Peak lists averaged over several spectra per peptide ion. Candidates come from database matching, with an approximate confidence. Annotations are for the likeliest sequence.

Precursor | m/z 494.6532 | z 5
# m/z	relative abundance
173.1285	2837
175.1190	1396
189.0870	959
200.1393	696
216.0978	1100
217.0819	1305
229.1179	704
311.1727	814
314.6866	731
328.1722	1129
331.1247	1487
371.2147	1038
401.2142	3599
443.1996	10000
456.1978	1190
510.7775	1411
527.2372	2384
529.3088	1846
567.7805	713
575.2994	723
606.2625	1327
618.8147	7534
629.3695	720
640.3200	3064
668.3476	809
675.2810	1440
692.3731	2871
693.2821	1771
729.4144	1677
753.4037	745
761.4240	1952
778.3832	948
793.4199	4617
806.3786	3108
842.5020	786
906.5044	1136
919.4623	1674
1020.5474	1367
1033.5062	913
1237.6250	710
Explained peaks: 175.12 = y1+ +R | 401.21 = y3+ +PE | 529.31 = y4+ +K | 692.37 = y5+ +Y | 793.42 = y6+ +T | 906.50 = y7+ +L | 1020.55 = y8+ +N | 510.78 = y8++ | 575.30 = y9++ +E | 618.81 = y10++ +S | 668.35 = y11++ +V | 328.17 = b3+ +RGN | 443.20 = b4+ +D | 606.26 = b5+ +Y | 806.38 = b7+ +SI | 919.46 = b8+ +L | 1033.51 = b9+ +N | 567.78 = b10++ +T | 675.28 = b6-H2O+ | 778.38 = a7+ | 189.09 = internal SE-CO | 216.10 = internal NT | 217.08 = internal SE | 331.12 = internal SEN
ID: RGNDYSILNTVSENLTYKPER (confidence 99%)
Calculated monoisotopic mass: 2468.2296 Da
Matched intensity: 71%
Bond coverage: 16 of 20
From protein: Argininosuccinate synthase (argG, P0A6E4)
Residues: 366-386
Organism: Escherichia coli

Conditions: The sample originates from Escherichia coli. These are HCD spectra.